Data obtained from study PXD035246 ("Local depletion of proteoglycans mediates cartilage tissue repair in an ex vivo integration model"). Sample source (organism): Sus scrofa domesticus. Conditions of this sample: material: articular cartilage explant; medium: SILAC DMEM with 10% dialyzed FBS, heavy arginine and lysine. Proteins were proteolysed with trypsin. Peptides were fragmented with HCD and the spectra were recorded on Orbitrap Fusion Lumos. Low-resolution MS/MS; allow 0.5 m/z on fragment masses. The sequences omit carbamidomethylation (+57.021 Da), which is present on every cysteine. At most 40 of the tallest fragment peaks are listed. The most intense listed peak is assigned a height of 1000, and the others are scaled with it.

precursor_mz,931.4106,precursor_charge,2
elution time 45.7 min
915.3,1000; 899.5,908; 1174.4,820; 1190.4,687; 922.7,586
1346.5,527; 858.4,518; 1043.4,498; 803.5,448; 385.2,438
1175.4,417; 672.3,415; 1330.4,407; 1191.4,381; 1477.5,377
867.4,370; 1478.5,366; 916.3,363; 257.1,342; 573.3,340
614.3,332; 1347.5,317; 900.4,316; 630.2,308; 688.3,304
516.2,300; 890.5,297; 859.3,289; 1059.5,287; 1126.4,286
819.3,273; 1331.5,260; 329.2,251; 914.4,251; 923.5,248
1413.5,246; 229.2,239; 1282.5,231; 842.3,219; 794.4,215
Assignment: AGGAQMGVM[+15.9949]QGPMGPM[+15.9949]GPR
Probability correct: 55%
Competing matches: AGGAQMGVM[+15.9949]QGPM[+15.9949]GPMGPR [40%]
The fragments leave the site open.
Fragment ions, taking the likeliest candidate: 329.2: y3 +GPR, 630.2: y6 +GPM[+15.9949], 858.4: y8 +PM, 915.3: y9 +G, 1043.4: y10 +Q, 1190.4: y11 +M[+15.9949], 1346.5: y13 +GV, 1477.5: y14 +M, 803.5: y15^2+ +Q, 867.4: y17^2+ +GA, 257.1: b4, 385.2: b5 +Q, 516.2: b6 +M, 672.3: b8 +GV, 819.3: b9 +M[+15.9949], 229.2: a4, 573.3: y5 or b7, 922.7: precursor-18^2+, 859.3: y8 M+1, 916.3: y9 M+1, 1191.4: y11 M+1, 1347.5: y13 M+1, 1478.5: y14 M+1